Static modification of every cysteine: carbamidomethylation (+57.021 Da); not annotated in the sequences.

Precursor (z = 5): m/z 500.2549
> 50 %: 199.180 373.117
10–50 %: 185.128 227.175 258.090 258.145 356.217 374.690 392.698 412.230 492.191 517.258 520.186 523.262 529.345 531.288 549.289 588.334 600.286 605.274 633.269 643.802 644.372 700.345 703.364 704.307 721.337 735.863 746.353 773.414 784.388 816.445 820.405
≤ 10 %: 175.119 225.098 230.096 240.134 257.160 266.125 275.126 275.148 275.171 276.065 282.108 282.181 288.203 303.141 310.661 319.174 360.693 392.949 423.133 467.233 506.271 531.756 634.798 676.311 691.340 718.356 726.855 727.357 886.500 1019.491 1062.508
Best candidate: LIPCDFIAPAISHNQVGDHHQK
Est. probability: 99%
Modifications: only the fixed ones
Calculated monoisotopic mass: 2496.2332 Da
Precursor error: +2.0 ppm
Matched intensity: 68%
Bond coverage: 13 of 21
Precursor neutral mass: 2496.238 Da
Residues the ladder does not order: P3-F6, I7-A8, N14-Q15, G17-D18, Q21-K22
Assignments:
y2	275.171
y3	412.230
y4	549.289
y4²⁺	275.148
y6	721.337
y7	820.405
y9	1062.508
y9²⁺	531.756
y10²⁺	600.286
y11²⁺	643.802
y12²⁺	700.345
y12³⁺	467.233
y13²⁺	735.863
y14²⁺	784.388
y14³⁺	523.262
b2	227.175
b6	746.353
y2-H2O	257.160
y2-NH3	258.145
y6-NH3	704.307
y11-H2O²⁺	634.798
y12-H2O²⁺	691.340
y13-H2O²⁺	726.855
a2	199.180
a6	718.356
IA internal	185.128
SH internal	225.098
PC-CO internal	230.096
APA internal	240.134
PC internal	258.090
HQ internal	266.125
HH internal	275.126
CD internal	276.065
IAP internal	282.181
PCD internal	373.117
CDF internal	423.133
PAISH internal	506.271
PCDF internal	520.186
PCDFI internal	633.269
y13-H2O²⁺ 13C	727.357

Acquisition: This one is from Aliivibrio salmonicida LFI1238. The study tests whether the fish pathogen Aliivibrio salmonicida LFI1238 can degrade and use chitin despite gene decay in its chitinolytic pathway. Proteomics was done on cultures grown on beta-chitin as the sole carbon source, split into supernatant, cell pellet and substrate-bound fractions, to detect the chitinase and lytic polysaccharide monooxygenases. Conditions of this sample: strain: LFI1238; medium: minimal medium with 1% beta-chitin as sole carbon source; time: mid-exponential phase. Digest: trypsin. These are HCD spectra acquired on Q Exactive.